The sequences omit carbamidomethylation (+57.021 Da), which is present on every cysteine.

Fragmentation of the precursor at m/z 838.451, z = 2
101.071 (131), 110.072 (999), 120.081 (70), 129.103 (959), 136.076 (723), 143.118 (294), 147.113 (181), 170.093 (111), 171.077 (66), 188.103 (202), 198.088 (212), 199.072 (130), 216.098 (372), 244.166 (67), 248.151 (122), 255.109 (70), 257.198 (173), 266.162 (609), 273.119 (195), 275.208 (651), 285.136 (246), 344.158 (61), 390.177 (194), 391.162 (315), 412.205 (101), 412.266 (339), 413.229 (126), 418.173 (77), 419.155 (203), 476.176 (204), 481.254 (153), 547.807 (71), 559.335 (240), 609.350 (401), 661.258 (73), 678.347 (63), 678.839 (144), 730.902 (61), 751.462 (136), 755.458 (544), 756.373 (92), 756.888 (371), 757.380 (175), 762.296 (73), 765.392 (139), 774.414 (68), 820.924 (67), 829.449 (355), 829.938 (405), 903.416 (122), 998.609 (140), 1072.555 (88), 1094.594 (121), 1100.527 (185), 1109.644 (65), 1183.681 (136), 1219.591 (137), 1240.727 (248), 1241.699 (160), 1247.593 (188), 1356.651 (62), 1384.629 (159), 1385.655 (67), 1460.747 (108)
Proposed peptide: QSGYGGQTK(me)PVFHKK
Confidence: 90%
Other candidates: none
Modifications: methylation on K9
Calculated mass: 1674.8842 Da
Explained intensity: 79%
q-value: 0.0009
Protein: 60S ribosomal protein L44 (NCU00706, Q7RVK8)
Observed mass: 1674.887 Da
Stretches of unproven order: G6-Q7, T8-K9, P10-V11
Ion assignments: 110.072 = imm H, 129.103 = y1-H2O, 136.076 = imm Y, 275.208 = y2, 266.162 = internal HK, 755.458 = y6, 829.938 = precursor-NH3^2, 609.350 = internal PVFHK, 216.098 = b2, 756.888 = b14-NH3^2, 829.449 = precursor-H2O^2, 412.266 = y3, 1240.727 = y11, 285.136 = internal FH, 559.335 = y4, 198.088 = b2-H2O, 476.176 = b5-NH3, 419.155 = b4-NH3, 188.103 = a2, 273.119 = b3, 1247.593 = b12-NH3, 1100.527 = b11-NH3, 147.113 = y1, 257.198 = y2-H2O, 481.254 = internal PVFH, 998.609 = y8, 765.392 = b14^2, 1183.681 = y10, 101.071 = a1, 199.072 = b2-NH3, 413.229 = internal FHK, 903.416 = b9-H2O, 418.173 = b4-H2O, 661.258 = b7-NH3, 762.296 = b8-NH3, 255.109 = b3-H2O, 120.081 = imm F, 774.414 = y14^2, 244.166 = internal TK(me), 1109.644 = y9-NH3, 730.902 = y13^2, 344.158 = internal GGQT

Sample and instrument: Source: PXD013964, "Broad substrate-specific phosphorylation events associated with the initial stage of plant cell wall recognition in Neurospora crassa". The analysed material came from Neurospora crassa. Conditions of this sample: strain: FGSC 2489; genotype: wild type; medium: Vogel's salts, pre-grown on 2% sucrose; treatment: D-galacturonic acid + L-rhamnose; dose: 1 mM each; time: 2 minute. Digestion: trypsin. Instrument | Q Exactive.